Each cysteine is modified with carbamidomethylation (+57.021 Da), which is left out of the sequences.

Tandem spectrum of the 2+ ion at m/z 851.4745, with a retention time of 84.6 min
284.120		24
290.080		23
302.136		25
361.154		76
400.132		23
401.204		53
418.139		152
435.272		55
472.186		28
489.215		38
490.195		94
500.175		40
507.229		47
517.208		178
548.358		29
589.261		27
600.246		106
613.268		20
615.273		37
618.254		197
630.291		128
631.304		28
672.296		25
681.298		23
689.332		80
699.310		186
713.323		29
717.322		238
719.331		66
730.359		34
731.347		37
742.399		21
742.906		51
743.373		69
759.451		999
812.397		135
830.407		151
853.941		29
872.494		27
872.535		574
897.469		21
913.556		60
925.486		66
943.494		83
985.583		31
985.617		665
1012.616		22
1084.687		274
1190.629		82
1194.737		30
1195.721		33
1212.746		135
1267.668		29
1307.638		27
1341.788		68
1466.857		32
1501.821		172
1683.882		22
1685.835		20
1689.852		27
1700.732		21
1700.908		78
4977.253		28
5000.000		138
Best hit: TVCEQVILPNLFLR (prob. 0.99)
Modified residues: only the fixed ones
Chemical formula: C77H128N20O21S
Calculated mass: 1700.9284 Da
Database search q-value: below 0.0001
Precursor neutral mass: 1700.934 Da
Fragment ions:
290.080	internal-CE
361.154	b3
400.132	internal-CEQ-H2O
418.139	internal-CEQ
435.272	y3
472.186	b4-H2O
490.195	b4
517.208	internal-VCEQ
548.358	y4
600.246	b5-H2O
618.254	b5
689.332	a6
699.310	b6-H2O
717.322	b6
742.906	y12-NH3++
759.451	y6
812.397	b7-H2O
830.407	b7
872.535	y7
925.486	b8-H2O
943.494	b8
985.617	y8
1084.687	y9
1195.721	y10-NH3
1212.746	y10
1267.668	b11
1341.788	y11
1501.821	y12

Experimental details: Organism(s): Adineta vaga. Experimental condition: material: whole animal soluble protein extract. Digestion was done with trypsin. Acquisition was done on timsTOF Pro.